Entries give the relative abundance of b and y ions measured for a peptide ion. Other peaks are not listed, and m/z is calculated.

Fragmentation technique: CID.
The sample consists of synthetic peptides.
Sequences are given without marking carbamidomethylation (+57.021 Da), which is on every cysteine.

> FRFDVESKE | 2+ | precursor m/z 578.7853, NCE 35
276.155 Th, 6 "y2"
304.177 Th, 4 "b2"
363.187 Th, 36 "y3"
427.201 Th, 2 "y7^2+"
441.211 Th, 2 "b7^2+"
451.245 Th, 2 "b3"
492.230 Th, 5 "y4"
505.259 Th, 5 "b8^2+"
566.272 Th, 34 "b4"
591.298 Th, 14 "y5"
665.341 Th, 20 "b5"
706.325 Th, 2 "y6"
794.383 Th, 100 "b6"
853.394 Th, 6 "y7"
881.415 Th, 55 "b7"
1009.510 Th, 13 "b8"

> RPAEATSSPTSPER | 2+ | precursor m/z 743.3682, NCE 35
254.161 Th, 11 "b2"
325.198 Th, 4 "b3"
401.214 Th, 13 "y3"
449.225 Th, 2 "b9^2+"
454.241 Th, 34 "b4"
488.246 Th, 11 "y4"
499.749 Th, 1 "b10^2+"
516.751 Th, 4 "y10^2+"
525.278 Th, 7 "b5"
543.265 Th, 4 "b11^2+"
581.273 Th, 6 "y11^2+"
589.294 Th, 3 "y5"
616.791 Th, 2 "y12^2+"
626.326 Th, 11 "b6"
656.312 Th, 5 "b13^2+"
665.318 Th, 14 "y13^2+"
686.347 Th, 31 "y6"
713.358 Th, 100 "b7"
773.379 Th, 14 "y7"
800.390 Th, 30 "b8"
860.411 Th, 14 "y8"
897.442 Th, 2 "b9"
961.458 Th, 16 "y9"
998.490 Th, 23 "b10"
1032.496 Th, 68 "y10"
1085.522 Th, 57 "b11"
1161.538 Th, 20 "y11"
1182.575 Th, 1 "b12"
1232.575 Th, 29 "y12"
1311.618 Th, 76 "b13"
1329.628 Th, 81 "y13"

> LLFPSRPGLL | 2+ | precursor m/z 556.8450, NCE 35
227.175 Th, 20 "b2"
370.227 Th, 7 "y7^2+"
374.244 Th, 18 "b3"
399.260 Th, 6 "y4"
434.756 Th, 2 "b8^2+"
443.761 Th, 100 "y8^2+"
491.298 Th, 5 "b9^2+"
500.303 Th, 2 "y9^2+"
642.393 Th, 3 "y6"
714.430 Th, 6 "b6"
739.446 Th, 68 "y7"
886.515 Th, 25 "y8"

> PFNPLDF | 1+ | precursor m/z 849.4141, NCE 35
245.128 Th, 2 "b2"
281.113 Th, 2 "y2"
359.171 Th, 32 "b3"
394.197 Th, 1 "y3"
456.224 Th, 5 "b4"
491.250 Th, 50 "y4"
569.308 Th, 13 "b5"
605.293 Th, 19 "y5"
684.335 Th, 100 "b6"

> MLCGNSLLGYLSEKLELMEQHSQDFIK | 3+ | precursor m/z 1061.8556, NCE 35
405.162 Th, 4 "b3"
407.265 Th, 6 "y3"
522.292 Th, 2 "y4"
576.227 Th, 2 "b5"
631.795 Th, 2 "y10^2+"
650.351 Th, 2 "y5"
663.259 Th, 2 "b6"
688.337 Th, 4 "y11^2+"
737.383 Th, 7 "y6"
752.859 Th, 2 "y12^2+"
776.343 Th, 2 "b7"
809.401 Th, 2 "y13^2+"
840.428 Th, 1 "b15^2+"
873.448 Th, 8 "y14^2+"
874.442 Th, 14 "y7"
889.427 Th, 3 "b8"
904.950 Th, 2 "b16^2+"
937.969 Th, 3 "y15^2+"
946.448 Th, 1 "b9"
961.492 Th, 3 "b17^2+"
981.485 Th, 100 "y16^2+"
1002.500 Th, 6 "y8"
1027.012 Th, 3 "b18^2+"
1038.027 Th, 17 "y17^2+"
1091.533 Th, 2 "b19^2+"
1109.512 Th, 2 "b10"
1119.559 Th, 13 "y18^2+"
1131.543 Th, 11 "y9"
1148.070 Th, 80 "y19^2+"
1155.562 Th, 2 "b20^2+"
1204.612 Th, 52 "y20^2+"
1222.596 Th, 2 "b11"
1224.092 Th, 2 "b21^2+"
1261.154 Th, 24 "y21^2+"
1262.583 Th, 24 "y10"
1267.608 Th, 3 "b22^2+"
1304.670 Th, 28 "y22^2+"
1331.637 Th, 3 "b23^2+"
1361.691 Th, 12 "y23^2+"
1375.667 Th, 6 "y11"
1389.151 Th, 14 "b24^2+"
1390.202 Th, 59 "y24^2+"
1462.685 Th, 13 "b25^2+"
1470.218 Th, 34 "y25^2+"
1504.710 Th, 3 "y12"
1519.227 Th, 7 "b26^2+"
1526.760 Th, 2 "y26^2+"
1617.794 Th, 1 "y13"
1808.892 Th, 1 "b16"

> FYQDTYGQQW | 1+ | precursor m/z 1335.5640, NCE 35
439.198 Th, 2 "b3"
461.214 Th, 2 "y3"
518.236 Th, 3 "y4"
554.225 Th, 8 "b4"
655.272 Th, 8 "b5"
681.299 Th, 14 "y5"
782.347 Th, 13 "y6"
818.336 Th, 34 "b6"
875.357 Th, 11 "b7"
897.374 Th, 7 "y7"
1003.416 Th, 60 "b8"
1025.432 Th, 14 "y8"
1131.474 Th, 100 "b9"
1188.496 Th, 2 "y9"

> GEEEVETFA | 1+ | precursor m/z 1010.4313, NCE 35
467.214 Th, 1 "y4"
544.225 Th, 2 "b5"
673.268 Th, 7 "b6"
774.315 Th, 23 "b7"
824.367 Th, 2 "y7"
921.384 Th, 100 "b8"

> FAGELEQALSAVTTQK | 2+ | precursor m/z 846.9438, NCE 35
275.171 Th, 4 "y2"
276.134 Th, 2 "b3"
376.219 Th, 18 "y3"
405.177 Th, 7 "b4"
424.248 Th, 3 "y8^2+"
459.766 Th, 5 "y9^2+"
477.267 Th, 69 "y4"
518.261 Th, 8 "b5"
576.335 Th, 31 "y5"
588.317 Th, 1 "y11^2+"
644.859 Th, 2 "y12^2+"
647.304 Th, 57 "b6"
709.380 Th, 2 "y13^2+"
734.404 Th, 100 "y7"
737.891 Th, 6 "y14^2+"
773.410 Th, 4 "y15^2+"
775.362 Th, 17 "b7"
918.525 Th, 57 "y9"
959.483 Th, 43 "b9"
1046.584 Th, 68 "y10"
1117.552 Th, 13 "b11"
1175.627 Th, 59 "y11"
1216.621 Th, 45 "b12"
1288.711 Th, 30 "y12"
1317.668 Th, 12 "b13"
1417.753 Th, 2 "y13"
1418.716 Th, 3 "b14"
1474.775 Th, 4 "y14"
1546.775 Th, 4 "b15"

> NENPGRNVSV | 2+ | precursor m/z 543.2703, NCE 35
205.118 Th, 25 "y2"
244.093 Th, 33 "b2"
358.136 Th, 11 "b3"
364.706 Th, 2 "y7^2+"
391.681 Th, 3 "b7^2+"
418.230 Th, 5 "y4"
421.728 Th, 11 "y8^2+"
441.215 Th, 26 "b8^2+"
484.731 Th, 100 "b9^2+"
486.249 Th, 8 "y9^2+"
512.210 Th, 6 "b5"
574.331 Th, 2 "y5"
631.352 Th, 2 "y6"
668.311 Th, 4 "b6"
728.405 Th, 48 "y7"
782.354 Th, 3 "b7"
842.448 Th, 27 "y8"
881.422 Th, 52 "b8"
968.454 Th, 3 "b9"

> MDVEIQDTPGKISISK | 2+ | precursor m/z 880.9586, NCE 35
346.143 Th, 14 "b3"
347.229 Th, 11 "y3"
434.261 Th, 19 "y4"
475.186 Th, 19 "b4"
523.298 Th, 3 "y10^2+"
547.345 Th, 16 "y5"
587.327 Th, 5 "y11^2+"
588.270 Th, 22 "b5"
643.869 Th, 22 "y12^2+"
664.332 Th, 3 "b12^2+"
675.440 Th, 5 "y6"
708.391 Th, 19 "y13^2+"
716.328 Th, 14 "b6"
732.461 Th, 16 "y7"
757.925 Th, 89 "y14^2+"
764.390 Th, 3 "b14^2+"
807.906 Th, 19 "b15^2+"
815.438 Th, 11 "y15^2+"
829.514 Th, 100 "y8"
831.355 Th, 32 "b7"
930.562 Th, 70 "y9"
932.403 Th, 19 "b8"
1029.456 Th, 5 "b9"
1045.589 Th, 65 "y10"
1086.477 Th, 5 "b10"
1173.647 Th, 54 "y11"
1214.572 Th, 5 "b11"
1286.731 Th, 24 "y12"
1327.656 Th, 24 "b12"
1414.688 Th, 5 "b13"
1415.774 Th, 11 "y13"
1527.772 Th, 19 "b14"
1614.804 Th, 8 "b15"

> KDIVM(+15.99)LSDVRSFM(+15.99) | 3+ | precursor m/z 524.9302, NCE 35
166.053 Th, 15 "y1"
228.644 Th, 2 "b4^2+"
244.129 Th, 2 "b2"
278.631 Th, 10 "y4^2+"
302.162 Th, 17 "b5^2+"
313.122 Th, 10 "y2"
328.165 Th, 9 "y5^2+"
357.213 Th, 7 "b3"
358.704 Th, 9 "b6^2+"
385.679 Th, 11 "y6^2+"
400.154 Th, 14 "y3"
402.220 Th, 46 "b7^2+"
429.195 Th, 19 "y7^2+"
456.282 Th, 17 "b4"
459.734 Th, 26 "b8^2+"
485.737 Th, 12 "y8^2+"
509.268 Th, 26 "b9^2+"
556.255 Th, 30 "y4"
559.254 Th, 8 "y9^2+"
587.318 Th, 29 "b10^2+"
603.317 Th, 25 "b5"
608.789 Th, 4 "y10^2+"
630.834 Th, 20 "b11^2+"
655.323 Th, 39 "y5"
665.331 Th, 6 "y11^2+"
704.369 Th, 100 "b12^2+"
716.401 Th, 19 "b6"
722.844 Th, 3 "y12^2+"
770.350 Th, 59 "y6"
803.433 Th, 7 "b7"
857.382 Th, 16 "y7"
918.460 Th, 11 "b8"
970.466 Th, 5 "y8"

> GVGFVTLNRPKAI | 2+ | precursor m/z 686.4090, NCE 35
214.119 Th, 2 "b3"
361.187 Th, 13 "b4"
428.287 Th, 13 "y4"
456.785 Th, 5 "y8^2+"
460.255 Th, 8 "b5"
506.319 Th, 8 "y9^2+"
521.296 Th, 1 "b10^2+"
561.303 Th, 4 "b6"
579.853 Th, 11 "y10^2+"
584.388 Th, 13 "y5"
585.343 Th, 12 "b11^2+"
608.364 Th, 29 "y11^2+"
620.862 Th, 49 "b12^2+"
657.898 Th, 4 "y12^2+"
674.387 Th, 2 "b7"
698.431 Th, 40 "y6"
788.430 Th, 5 "b8"
811.515 Th, 33 "y7"
912.562 Th, 100 "y8"
944.531 Th, 29 "b9"
1011.631 Th, 42 "y9"
1158.699 Th, 1 "y10"
1169.679 Th, 1 "b11"
1215.721 Th, 4 "y11"